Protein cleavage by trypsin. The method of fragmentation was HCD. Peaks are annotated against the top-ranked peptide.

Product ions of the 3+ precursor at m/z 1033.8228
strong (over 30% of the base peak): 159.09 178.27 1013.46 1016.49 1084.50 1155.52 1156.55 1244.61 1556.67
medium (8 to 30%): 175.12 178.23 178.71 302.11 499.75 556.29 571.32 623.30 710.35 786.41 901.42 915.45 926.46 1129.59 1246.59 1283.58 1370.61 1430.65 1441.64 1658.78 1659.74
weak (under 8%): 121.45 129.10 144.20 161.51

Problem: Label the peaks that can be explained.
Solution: immonium W (159.09), y1+ (175.12), DW internal (302.11), b9-H2O++ (499.75), b10-H2O++ (556.29), b5+ (571.32), y5+ (710.35), b7+ (786.41), b8+ (915.45), y8+ (1013.46), b9+ (1016.49), y9+ (1084.50), b10+ (1129.59), y10+ (1155.52), b11+ (1244.61), y11+ (1283.58), y12+ (1370.61), y13+ (1441.64), y14+ (1556.67), b14+ (1658.78)

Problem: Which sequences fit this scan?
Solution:
  RLETASQETIDWLDASQAASTDEYKDR: 0.99

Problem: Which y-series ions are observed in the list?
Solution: y1, y5, y8, y9, y10, y11, y12, y13 and y14.

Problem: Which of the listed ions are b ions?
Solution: b5, b7, b8, b9, b10, b11 and b14.